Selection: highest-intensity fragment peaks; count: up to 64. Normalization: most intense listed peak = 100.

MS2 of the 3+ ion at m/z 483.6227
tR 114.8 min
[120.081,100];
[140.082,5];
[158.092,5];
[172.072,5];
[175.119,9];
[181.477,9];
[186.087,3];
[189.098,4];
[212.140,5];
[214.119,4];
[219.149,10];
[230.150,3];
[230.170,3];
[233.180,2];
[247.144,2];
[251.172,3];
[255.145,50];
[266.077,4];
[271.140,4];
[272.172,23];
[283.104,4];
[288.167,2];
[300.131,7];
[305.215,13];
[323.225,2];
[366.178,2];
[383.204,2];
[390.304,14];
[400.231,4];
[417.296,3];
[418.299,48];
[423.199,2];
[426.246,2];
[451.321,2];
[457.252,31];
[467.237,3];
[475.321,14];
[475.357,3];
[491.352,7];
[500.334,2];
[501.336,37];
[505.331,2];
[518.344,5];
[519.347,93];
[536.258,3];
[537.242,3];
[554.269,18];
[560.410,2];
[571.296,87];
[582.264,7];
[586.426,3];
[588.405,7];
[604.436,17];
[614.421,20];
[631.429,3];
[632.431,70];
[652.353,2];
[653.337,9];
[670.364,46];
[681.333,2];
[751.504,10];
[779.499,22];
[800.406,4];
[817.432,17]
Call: (tmtpro)-LTLFVNGQPR
Conf.: confident, 99%
PTMs: a TMTpro tag on the N-terminus; Elemental formula: C60[13C]7H110N16[15N]2O17; Error: -0.6 ppm; Explained intensity: 87%; Cleavages seen: 9 of 9; Neutral mass: 1447.846 Da
What each peak is: 120.081 imm(F), 519.347 b2, 571.296 y5, 632.431 b3, 255.145 y2-NH3, 418.299 b1, 670.364 y6, 501.336 b2-H2O, 457.252 y4, 272.172 y2, 779.499 b4, 614.421 b3-H2O, 554.269 y5-NH3, 604.436 a3, 817.432 y7, 390.304 a1, 305.215 cleaved tag, 751.504 a4, 219.149 int FV-CO, 175.119 y1, 653.337 y6-NH3, 300.131 int NGQ, 491.352 a2, 158.092 y1-NH3, 172.072 int NG, 800.406 y7-NH3, 214.119 int VN, 271.140 int VNG, 400.231 y3, 186.087 int GQ, 383.204 y3-NH3, 247.144 int FV

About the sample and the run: Species listed for the study: Homo sapiens and Mus musculus. The digesting enzyme was trypsin. The mass spectrometer used was Orbitrap Eclipse, with HCD as the fragmentation method.